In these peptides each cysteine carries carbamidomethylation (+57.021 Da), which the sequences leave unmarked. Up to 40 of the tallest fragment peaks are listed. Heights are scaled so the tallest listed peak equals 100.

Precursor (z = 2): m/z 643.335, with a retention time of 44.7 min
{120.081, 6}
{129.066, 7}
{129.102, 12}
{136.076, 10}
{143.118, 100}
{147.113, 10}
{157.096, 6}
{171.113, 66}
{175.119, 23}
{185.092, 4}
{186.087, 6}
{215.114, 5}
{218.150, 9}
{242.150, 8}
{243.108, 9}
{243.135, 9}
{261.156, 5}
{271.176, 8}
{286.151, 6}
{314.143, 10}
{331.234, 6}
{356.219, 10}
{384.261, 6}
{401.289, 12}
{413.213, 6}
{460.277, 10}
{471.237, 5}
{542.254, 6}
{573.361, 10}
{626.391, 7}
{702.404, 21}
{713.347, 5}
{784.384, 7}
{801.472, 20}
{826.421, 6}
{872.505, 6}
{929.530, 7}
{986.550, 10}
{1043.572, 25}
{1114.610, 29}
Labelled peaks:
y(1)-18 129.102
y(1) 147.113
a(2) 157.096
y(2) 261.156
b(2) 185.092
Candidate: SPEQVEELLNK
Certainty: 0.90
Modifications: none
Chemical formula: C55H92N14O21
Share of listed intensity explained: 7%
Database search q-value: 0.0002
Neutral mass: 1284.655 Da
Likely co-fragmented peptide: AVAGGGAVEIEIAK (2+, m/z 642.86): b(2) 171.113, y(2) 218.150, b(3) 242.150, y(3) 331.234, b(6) 413.213, y(4) 460.277, y(5) 573.361, y(6) 702.404, y(7) 801.472, y(8) 872.505, y(9) 929.530, y(10) 986.550, y(11) 1043.572, y(12) 1114.610

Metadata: Conditions of this sample: organism: Metallosphaera javensis; material: whole cells; treatment: none (host monoculture). Enzyme: trypsin. Fragmentation: HCD; instrument: Orbitrap Exploris 480.